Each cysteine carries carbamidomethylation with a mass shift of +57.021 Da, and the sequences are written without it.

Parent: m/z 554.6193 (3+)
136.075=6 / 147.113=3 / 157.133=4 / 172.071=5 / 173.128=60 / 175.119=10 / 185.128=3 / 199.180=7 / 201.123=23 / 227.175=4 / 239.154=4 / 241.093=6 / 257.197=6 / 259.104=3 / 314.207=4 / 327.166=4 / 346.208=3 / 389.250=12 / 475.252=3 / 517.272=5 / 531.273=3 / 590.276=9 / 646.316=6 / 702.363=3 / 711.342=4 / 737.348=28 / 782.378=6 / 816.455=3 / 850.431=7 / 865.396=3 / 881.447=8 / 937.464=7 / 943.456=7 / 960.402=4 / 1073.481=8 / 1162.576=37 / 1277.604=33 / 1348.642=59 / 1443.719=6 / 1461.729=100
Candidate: SILADTTGGGREDTLR
Match confidence: 0.99
PTMs: none
Elemental formula: C67H116N22O27
Mass error: -1.2 ppm
Intensity explained: 74%
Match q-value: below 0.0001
Neutral mass: 1660.836 Da
Annotated peaks: 175.119 -> y1, 389.250 -> y3, 531.273 -> y10++, 1162.576 -> y11, 1277.604 -> y12, 1348.642 -> y13, 1461.729 -> y14, 201.123 -> b2, 314.207 -> b3, 702.363 -> b7, 943.456 -> y9-NH3, 1443.719 -> y14-H2O, 173.128 -> a2, 157.133 -> int(LA-CO), 172.071 -> int(GGG), 185.128 -> int(LA), 199.180 -> int(IL-CO), 227.175 -> int(IL)

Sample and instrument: The material is from Sordaria macrospora. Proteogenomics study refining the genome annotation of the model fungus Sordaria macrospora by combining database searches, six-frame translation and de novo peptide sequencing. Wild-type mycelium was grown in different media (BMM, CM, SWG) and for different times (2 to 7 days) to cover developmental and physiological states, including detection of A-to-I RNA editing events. Recorded for this sample: strain: R19027 (wild type); genotype: wild type; genome: PRJNA391581; material: mycelium; time: 7 days; medium: BMM liquid medium; method: trypsin digestion, pH 8. The digesting enzyme was trypsin.